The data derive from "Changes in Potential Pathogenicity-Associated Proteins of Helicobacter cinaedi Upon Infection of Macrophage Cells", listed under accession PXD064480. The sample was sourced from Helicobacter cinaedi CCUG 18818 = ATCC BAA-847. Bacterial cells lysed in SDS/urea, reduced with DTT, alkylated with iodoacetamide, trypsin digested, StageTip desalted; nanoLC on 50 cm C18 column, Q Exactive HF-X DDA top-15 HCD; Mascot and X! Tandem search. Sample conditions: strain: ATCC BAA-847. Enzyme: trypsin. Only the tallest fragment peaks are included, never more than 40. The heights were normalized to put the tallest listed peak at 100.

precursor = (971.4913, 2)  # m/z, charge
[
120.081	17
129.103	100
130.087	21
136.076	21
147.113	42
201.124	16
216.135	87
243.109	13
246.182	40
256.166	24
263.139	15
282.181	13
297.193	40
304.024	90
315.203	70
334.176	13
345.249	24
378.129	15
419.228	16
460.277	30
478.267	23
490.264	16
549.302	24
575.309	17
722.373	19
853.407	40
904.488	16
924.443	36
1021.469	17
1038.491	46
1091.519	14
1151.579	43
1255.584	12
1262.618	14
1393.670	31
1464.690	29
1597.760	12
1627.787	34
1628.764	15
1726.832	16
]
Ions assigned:
  129.103 y1-H2O
  216.135 b2
  315.203 b3
  1038.491 y9
  1151.579 y10
  147.113 y1
  853.407 y7
  246.182 y2
  297.193 b3-H2O
  924.443 y8
  1627.787 y14
  1393.670 y12
  460.277 y4
  549.302 b5
  345.249 y3
  478.267 b4
  130.087 y1-NH3
  136.076 Imm-Y
  722.373 y6
  1021.469 y9-NH3
  120.081 Imm-F
  575.309 y5
  904.488 b8
  1726.832 y15
  263.139 int(VY)
  378.129 int(FDD)
  1262.618 y11-NH3
  243.109 int(NQ)
  334.176 int(VYA)
Sequences that fit:
- SKVYANQLNAMFDDVVK, probability 99%
Modifications: none
Calculated mass: 1940.9666 Da
Error: +0.7 ppm
Bond coverage: 14 of 16
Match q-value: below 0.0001
Protein: ATP synthase gamma chain (atpG, A0AAI8QGD5)
Position in protein: 43-59
Species: Helicobacter cinaedi